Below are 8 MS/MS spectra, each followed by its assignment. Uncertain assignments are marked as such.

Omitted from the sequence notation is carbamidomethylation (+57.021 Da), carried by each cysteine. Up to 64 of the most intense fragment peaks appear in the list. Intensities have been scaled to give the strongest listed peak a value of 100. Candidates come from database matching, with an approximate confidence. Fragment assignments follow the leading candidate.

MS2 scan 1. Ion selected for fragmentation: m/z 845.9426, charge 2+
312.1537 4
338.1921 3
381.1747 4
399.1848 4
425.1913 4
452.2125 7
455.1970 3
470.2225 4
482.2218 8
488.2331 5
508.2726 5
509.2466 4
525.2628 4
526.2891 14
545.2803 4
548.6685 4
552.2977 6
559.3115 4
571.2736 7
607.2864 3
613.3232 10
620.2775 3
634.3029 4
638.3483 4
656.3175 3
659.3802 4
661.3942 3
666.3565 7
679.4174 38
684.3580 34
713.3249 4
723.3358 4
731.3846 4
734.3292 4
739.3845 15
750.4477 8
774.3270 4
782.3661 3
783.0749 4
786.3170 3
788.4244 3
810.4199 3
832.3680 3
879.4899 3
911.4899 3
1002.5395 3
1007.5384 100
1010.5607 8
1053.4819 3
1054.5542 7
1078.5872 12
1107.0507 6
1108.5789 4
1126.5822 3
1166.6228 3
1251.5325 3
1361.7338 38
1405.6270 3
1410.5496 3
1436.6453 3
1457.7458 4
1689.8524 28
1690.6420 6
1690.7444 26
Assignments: y9 1007.5384, y6 679.4174, y13 1361.7338, b7 684.3580, b5 526.2891, y10 1078.5872, b6 613.3232, y7 750.4477, b7-H2O 666.3565, b5-H2O 508.2726, b3-H2O 312.1537
Leading candidate: ITDPVSAPCAPPLQPK
Probability correct: 90%
Mods: only the fixed ones
Calculated mass: 1689.8760 Da
Species: Homo sapiens
Peptide ends: one end was not made by the enzyme
Order taken from the database: I1-D3, P4-V5, P8-C9, P11-K16

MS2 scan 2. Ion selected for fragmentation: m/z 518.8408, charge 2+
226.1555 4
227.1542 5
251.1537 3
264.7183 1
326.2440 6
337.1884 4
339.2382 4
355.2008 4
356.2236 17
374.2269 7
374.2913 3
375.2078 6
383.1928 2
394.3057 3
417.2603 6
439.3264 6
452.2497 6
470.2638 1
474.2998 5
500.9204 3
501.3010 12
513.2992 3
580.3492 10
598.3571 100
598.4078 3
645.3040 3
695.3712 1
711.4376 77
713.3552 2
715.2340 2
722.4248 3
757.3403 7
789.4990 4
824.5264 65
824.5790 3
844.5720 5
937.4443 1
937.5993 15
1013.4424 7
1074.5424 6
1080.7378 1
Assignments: y5 598.3571, y6 711.4376, y7 824.5264, y6 2+ 356.2236, y8 937.5993, y4 501.3010, y5-H2O 580.3492, internal-PKPE 452.2497, b4 439.3264, b3 326.2440, y3-H2O 355.2008, internal-LPK 339.2382, internal-PK 226.1555, y4 2+ 251.1537
Leading candidate: VLILPKPEK
Probability correct: 99%
Mods: none
Calculated mass: 1035.6692 Da
Species: Homo sapiens
Peptide ends: one end was not made by the enzyme
Order taken from the database: K6-K9

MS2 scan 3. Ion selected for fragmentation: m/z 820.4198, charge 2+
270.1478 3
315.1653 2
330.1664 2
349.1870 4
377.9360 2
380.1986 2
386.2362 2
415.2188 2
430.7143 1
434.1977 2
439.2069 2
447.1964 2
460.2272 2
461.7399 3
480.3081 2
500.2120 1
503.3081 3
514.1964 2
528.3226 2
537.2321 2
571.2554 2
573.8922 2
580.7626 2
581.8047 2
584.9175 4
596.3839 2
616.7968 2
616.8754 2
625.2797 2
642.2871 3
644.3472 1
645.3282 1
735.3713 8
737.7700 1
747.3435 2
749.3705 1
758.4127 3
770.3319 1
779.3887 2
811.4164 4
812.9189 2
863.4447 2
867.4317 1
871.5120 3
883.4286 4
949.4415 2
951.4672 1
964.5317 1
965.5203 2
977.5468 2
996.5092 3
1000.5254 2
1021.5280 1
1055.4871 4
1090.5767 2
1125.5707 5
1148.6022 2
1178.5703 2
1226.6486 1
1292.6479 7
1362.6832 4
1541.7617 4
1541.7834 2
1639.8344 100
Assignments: parent 1639.8344, y14 2+ 735.3713, y10 1125.5707, b14 1362.6832, y8 883.4286, y3 349.1870, parent-H2O 2+ 811.4164, y9 996.5092, y6 642.2871, y5 571.2554, b4 315.1653, y4 500.2120
Leading candidate: VAGSVTELIQAAEAMK, carrying a sodium ion in place of a proton (+21.982 Da) at an undetermined site
Probability correct: 90%
Species: Homo sapiens

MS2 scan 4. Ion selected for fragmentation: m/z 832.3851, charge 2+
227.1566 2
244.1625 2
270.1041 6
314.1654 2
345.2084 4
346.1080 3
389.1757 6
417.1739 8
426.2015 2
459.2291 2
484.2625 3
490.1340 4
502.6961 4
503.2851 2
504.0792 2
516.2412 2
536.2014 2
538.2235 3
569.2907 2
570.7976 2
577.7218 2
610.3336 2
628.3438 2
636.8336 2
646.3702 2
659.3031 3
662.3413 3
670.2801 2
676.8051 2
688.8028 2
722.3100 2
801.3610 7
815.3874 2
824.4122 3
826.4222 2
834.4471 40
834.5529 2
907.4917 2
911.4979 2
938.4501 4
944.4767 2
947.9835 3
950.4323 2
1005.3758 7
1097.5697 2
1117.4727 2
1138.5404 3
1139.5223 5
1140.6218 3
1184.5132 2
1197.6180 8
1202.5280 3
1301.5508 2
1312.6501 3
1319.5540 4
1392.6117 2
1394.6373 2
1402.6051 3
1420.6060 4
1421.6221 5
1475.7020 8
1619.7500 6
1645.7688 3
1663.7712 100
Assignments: parent 1663.7712, y11 1197.6180, y13 1475.7020, y3 345.2084, b13 1420.6060, b12 1319.5540, b13-H2O 1402.6051, y12 1312.6501, b12-H2O 1301.5508, a13 1392.6117, y8 944.4767, b10 1117.4727, y10 2+ 570.7976, y2 244.1625
Leading candidate: GMYDGPVFDLTTTPK plus a sodium ion in place of a proton (+21.982 Da), site not determined
Probability correct: 40%

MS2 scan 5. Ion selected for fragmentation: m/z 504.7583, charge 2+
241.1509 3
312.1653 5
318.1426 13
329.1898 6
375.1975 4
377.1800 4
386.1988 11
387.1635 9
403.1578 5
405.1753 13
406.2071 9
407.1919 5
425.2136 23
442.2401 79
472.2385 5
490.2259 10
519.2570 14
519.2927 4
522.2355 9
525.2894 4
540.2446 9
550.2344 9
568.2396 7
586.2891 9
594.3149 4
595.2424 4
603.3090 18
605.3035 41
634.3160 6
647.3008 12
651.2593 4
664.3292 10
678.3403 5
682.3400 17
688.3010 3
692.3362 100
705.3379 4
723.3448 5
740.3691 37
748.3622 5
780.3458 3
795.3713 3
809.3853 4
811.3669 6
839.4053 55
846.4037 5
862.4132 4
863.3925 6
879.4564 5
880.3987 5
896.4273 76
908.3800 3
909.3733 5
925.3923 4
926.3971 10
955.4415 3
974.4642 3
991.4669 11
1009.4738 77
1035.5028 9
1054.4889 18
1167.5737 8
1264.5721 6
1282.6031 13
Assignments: none made
Leading candidate: not identified

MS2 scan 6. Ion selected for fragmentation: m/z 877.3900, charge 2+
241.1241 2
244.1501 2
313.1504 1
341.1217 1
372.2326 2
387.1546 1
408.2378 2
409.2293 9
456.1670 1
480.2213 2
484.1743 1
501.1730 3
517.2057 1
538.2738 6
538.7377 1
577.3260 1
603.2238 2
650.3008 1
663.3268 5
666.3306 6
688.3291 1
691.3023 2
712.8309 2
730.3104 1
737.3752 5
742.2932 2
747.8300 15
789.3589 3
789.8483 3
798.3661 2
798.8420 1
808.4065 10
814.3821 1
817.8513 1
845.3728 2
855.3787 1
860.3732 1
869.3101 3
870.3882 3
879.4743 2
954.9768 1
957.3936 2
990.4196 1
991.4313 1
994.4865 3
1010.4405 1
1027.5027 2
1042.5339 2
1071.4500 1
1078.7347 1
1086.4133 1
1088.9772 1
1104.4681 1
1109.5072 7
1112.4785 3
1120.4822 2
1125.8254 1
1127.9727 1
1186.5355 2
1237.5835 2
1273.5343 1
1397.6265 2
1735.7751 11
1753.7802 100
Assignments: parent 1753.7802, y12 2+ 747.8300, y7 808.4065, y3 409.2293, y9 1109.5072, y5 666.3306, y4 538.2738, y6 737.3752, y8 994.4865, y13-NH3 2+ 789.8483, internal-PCQD 501.1730, y13-H2O 2+ 789.3589, y11 1397.6265, y13 2+ 798.3661, y10 1237.5835, b7-H2O 742.2932, y14-H2O 2+ 817.8513, b5 517.2057
Leading candidate: TGTPCQDWAAQEPHR
Probability correct: 99%
Mods: only the fixed ones
Calculated mass: 1752.7638 Da
Species: Homo sapiens
Peptide ends: one end was not made by the enzyme
Order taken from the database: T1-G2, P13-R15

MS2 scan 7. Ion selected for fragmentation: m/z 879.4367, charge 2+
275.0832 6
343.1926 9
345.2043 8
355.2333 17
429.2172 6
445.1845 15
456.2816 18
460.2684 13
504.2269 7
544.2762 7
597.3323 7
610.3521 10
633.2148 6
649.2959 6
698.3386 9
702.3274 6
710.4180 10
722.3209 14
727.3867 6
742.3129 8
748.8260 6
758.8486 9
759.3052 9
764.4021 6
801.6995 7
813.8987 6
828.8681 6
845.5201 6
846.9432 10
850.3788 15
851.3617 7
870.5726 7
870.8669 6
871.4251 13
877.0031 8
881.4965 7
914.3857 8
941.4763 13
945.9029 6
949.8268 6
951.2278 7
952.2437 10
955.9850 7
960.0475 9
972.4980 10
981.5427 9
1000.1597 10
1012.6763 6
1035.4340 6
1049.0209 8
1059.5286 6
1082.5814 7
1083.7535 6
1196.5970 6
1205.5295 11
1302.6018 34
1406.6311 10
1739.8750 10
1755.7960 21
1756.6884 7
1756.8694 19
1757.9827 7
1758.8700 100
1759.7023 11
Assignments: y11 1302.6018, b4 456.2816, b3 355.2333, y10 1205.5295, b6 610.3521, y12 2+ 702.3274, y8 1035.4340, y14-H2O 2+ 813.8987
Leading candidate: IIQTPGLWESENQN[Deamidated]K
Probability correct: 30%
Other contenders: IIQTPGLWESEN[Deamidated]QNK - 20%; IIQTPGLWESENQ[Deamidated]NK - 10%

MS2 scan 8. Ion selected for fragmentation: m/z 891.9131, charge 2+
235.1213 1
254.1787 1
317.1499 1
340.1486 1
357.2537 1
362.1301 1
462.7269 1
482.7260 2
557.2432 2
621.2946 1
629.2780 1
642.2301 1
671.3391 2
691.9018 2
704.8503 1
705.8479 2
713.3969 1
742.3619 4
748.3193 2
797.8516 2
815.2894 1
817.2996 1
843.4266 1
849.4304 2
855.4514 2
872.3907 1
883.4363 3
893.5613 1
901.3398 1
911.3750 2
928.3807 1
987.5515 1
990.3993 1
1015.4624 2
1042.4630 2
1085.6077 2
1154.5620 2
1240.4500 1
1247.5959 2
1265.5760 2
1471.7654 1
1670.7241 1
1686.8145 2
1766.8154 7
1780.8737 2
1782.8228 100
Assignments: parent 1782.8228, b6 742.3619, y10-NH3 1265.5760, b7 855.4514, y9 1154.5620, y6 815.2894, y7 928.3807, b5 629.2780
Leading candidate: LEEEQIILEDQNCK + a sodium ion in place of a proton (+21.982 Da) (site open)
Probability correct: 40%

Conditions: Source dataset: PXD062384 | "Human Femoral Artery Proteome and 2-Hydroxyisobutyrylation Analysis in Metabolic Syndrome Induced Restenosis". The sample material stems from Homo sapiens. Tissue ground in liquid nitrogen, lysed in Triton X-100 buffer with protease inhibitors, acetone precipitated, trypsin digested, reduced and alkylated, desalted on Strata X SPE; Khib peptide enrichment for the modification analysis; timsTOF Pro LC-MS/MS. Digestion of the proteins employed trypsin. The mass spectrometer was timsTOF Pro. These are deconvoluted peaks, so an ion of higher charge, the precursor included, can appear at its 1+ m/z.